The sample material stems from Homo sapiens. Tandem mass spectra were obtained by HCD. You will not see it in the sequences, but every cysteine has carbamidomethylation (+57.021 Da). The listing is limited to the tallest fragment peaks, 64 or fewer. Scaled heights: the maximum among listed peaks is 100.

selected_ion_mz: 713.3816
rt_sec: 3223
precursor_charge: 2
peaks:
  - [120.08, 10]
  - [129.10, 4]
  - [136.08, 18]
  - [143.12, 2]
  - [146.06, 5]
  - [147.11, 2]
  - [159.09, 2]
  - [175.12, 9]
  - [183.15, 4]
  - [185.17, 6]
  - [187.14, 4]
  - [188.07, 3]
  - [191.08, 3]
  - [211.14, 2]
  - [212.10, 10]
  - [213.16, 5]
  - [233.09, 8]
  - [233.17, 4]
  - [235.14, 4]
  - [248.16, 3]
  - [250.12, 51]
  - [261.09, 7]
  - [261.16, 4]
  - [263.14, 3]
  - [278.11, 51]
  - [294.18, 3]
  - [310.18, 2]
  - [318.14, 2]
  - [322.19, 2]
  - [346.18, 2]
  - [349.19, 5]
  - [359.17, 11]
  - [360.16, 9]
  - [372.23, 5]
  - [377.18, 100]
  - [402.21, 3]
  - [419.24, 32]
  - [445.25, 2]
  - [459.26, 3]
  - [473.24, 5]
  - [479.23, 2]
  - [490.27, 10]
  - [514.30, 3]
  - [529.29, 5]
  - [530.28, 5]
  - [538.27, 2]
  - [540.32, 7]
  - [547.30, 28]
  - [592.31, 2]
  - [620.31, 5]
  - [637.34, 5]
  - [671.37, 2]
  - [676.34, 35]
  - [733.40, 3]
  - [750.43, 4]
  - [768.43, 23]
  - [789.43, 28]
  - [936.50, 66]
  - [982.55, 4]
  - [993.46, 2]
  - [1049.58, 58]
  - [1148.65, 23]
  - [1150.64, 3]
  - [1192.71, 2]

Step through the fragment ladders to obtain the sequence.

Since the precursor at m/z 713.3816 has charge 2+, its neutral mass is 1424.749 Da.

Start at 19.018 (water plus a proton) and follow the y series from the C-terminus:
y1 175.12: +156.10 = R
y2 322.19: +147.07 = F
y3 419.24: +97.05 = P
y4 547.30: +128.06 = Q
y5 676.34: +129.04 = E
y6 789.43: +113.09 = L/I
y7 936.50: +147.07 = F
y8 1049.58: +113.08 = L/I
y9 1148.65: +99.07 = V
Remaining mass between the last y ion and MH+: 277.11 = possibly N + Y (order not shown)

b series, reading in from the N-terminus, initial value a proton (1.007):
b2 278.11: +277.10 = possibly N + Y (order not shown)
b3 377.18: +99.07 = V
b4 490.27: +113.09 = L/I
b5 637.34: +147.07 = F
b6 750.43: +113.09 = L/I

That gives <gap 277.10>VLFLEQPFR; these steps do not settle the rest. Leu and Ile weigh the same, so both are written L.

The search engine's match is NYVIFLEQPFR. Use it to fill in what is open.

The gap of 277.10 is NY, calculated 277.106.
The peptide's calculated mass is 1424.745 Da.

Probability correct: 99%
Annotation:
y1 +R: 175.12
y2 +F: 322.19
y3 +P: 419.24
y4 +Q: 547.30
y5 +E: 676.34
y6 +L: 789.43
y7 +F: 936.50
y8 +I: 1049.58
y9 +V: 1148.65
b2 +NY: 278.11
b3 +V: 377.18
b4 +I: 490.27
b5 +F: 637.34
b6 +L: 750.43
y3-NH3: 402.21
y4-H2O: 529.29
y4-NH3: 530.28
b2-NH3: 261.09
b3-H2O: 359.17
b3-NH3: 360.16
b4-NH3: 473.24
b5-NH3: 620.31
b6-NH3: 733.40
a2: 250.12
a3: 349.19
int VI-CO: 185.17
int VI: 213.16
int IF-CO: 233.17
int YV-CO: 235.14
int IF: 261.16
int YV: 263.14
imm. F: 120.08
imm. Y: 136.08